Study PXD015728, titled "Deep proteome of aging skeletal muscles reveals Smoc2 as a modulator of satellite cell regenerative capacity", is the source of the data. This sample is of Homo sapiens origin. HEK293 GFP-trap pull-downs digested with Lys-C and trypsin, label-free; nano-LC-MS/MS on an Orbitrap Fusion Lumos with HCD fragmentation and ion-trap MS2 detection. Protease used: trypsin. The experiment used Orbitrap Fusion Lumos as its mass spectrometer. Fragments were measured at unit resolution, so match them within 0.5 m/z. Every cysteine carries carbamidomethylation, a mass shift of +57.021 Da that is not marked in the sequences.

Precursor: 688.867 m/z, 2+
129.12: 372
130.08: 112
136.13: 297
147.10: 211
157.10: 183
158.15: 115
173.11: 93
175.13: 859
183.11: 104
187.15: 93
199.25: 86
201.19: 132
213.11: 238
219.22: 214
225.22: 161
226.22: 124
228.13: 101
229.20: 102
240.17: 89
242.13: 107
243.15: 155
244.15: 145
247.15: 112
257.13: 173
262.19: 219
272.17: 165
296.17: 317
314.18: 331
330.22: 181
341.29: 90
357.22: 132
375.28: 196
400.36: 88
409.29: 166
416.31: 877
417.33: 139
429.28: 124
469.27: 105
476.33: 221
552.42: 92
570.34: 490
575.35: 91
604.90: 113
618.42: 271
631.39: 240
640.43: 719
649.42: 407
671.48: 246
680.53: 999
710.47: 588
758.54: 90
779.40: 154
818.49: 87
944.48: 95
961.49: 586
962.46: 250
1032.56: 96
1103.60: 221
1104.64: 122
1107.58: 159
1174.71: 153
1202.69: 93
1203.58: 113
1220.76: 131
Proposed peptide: RIAQETFDAAVR (99%)
PTMs: none
Calculated monoisotopic mass: 1375.7208 Da
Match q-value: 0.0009
Protein's organism: Homo sapiens
Observed mass: 1375.719 Da
Order taken from the database: T6-D8
Peak identities:
- a1, 129.12
- y1-H2O, 157.10
- y1, 175.13
- a2, 242.13
- y2-NH3, 257.13
- b3, 341.29
- y4, 416.31
- y4 isotope, 417.33
- b4, 469.27
- a5, 570.34
- y7, 779.40
- b8-NH3, 944.48
- b8, 961.49
- b8 isotope, 962.46
- b9, 1032.56
- b10, 1103.60
- b10 isotope, 1104.64
- y10, 1107.58
- b11, 1202.69
- y11-NH3, 1203.58
- y11, 1220.76